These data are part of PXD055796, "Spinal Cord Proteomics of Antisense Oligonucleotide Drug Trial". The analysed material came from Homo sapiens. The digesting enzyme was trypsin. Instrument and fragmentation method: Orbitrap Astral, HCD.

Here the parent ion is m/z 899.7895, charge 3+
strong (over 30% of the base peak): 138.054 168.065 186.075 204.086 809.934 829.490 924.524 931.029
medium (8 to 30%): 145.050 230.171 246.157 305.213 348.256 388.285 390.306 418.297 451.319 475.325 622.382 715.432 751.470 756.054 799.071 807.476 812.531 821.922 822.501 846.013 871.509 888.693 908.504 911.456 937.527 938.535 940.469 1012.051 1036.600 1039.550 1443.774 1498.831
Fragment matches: HexNAc fragment oxonium (138.05), HexNAc oxonium (204.09), Y0^2 (829.49), HexNAc-2H2O oxonium (168.07), Y1^2 (931.03), HexNAc-H2O oxonium (186.08), y3 (622.38), b1 (418.30), y1 (451.32), a1 (390.31), intact tag (305.21), b6 (937.53), b7 (1036.60), b5 (822.50), b4 (751.47)
Suggested sequence: [TMTpro]-LGIYADVGNK[TMTpro], glycosylated (about 1038 Da of glycan, composition uncertain), taking the precursor as the M+1 isotope peak
Match confidence: probable